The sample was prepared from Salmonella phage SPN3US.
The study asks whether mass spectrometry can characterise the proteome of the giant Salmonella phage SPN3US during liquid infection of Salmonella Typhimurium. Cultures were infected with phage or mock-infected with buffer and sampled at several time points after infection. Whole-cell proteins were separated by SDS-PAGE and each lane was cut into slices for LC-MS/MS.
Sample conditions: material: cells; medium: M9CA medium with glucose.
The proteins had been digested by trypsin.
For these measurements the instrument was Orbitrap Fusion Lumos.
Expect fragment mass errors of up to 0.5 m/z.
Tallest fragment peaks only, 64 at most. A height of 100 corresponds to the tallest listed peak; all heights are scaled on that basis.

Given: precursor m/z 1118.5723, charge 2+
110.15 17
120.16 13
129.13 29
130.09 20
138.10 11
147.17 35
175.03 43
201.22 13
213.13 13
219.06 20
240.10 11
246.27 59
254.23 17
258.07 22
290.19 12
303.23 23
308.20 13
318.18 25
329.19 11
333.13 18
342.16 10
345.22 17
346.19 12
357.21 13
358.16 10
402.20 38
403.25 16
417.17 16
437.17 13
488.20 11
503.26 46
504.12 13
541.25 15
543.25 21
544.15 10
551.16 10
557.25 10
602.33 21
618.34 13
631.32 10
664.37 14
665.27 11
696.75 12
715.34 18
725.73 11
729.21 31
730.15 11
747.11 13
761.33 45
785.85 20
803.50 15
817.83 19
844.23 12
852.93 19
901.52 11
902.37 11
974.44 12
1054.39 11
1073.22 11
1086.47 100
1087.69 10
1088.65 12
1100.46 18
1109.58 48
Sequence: AM[Oxidation]VVDQFRDQEGEIVTGVVK
Estimated probability: 0.99
PTMs: oxidation on M2; Chemical formula: C96H158N26O33S; Calculated monoisotopic mass: 2235.1205 Da; Backbone bonds with an ion: 12 of 19; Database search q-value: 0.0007; Residues whose order the peaks leave open: A1-M2, Q6-E11, G12-E13
Explained peaks: 147.17 is y1 | 246.27 is y2 | 345.22 is y3 | 402.20 is y4 | 503.26 is y5 | 602.33 is y6 | 901.52 is y9 | 852.93 is y15(2+) | 219.06 is b2 | 318.18 is b3 | 417.17 is b4 | 761.33 is b13(2+) | 129.13 is y1-18 | 290.19 is a3 | 715.34 is y7 or y13(2+) | 1109.58 is prec-18(2+) | 120.16 is immonium F | 504.12 is y5+i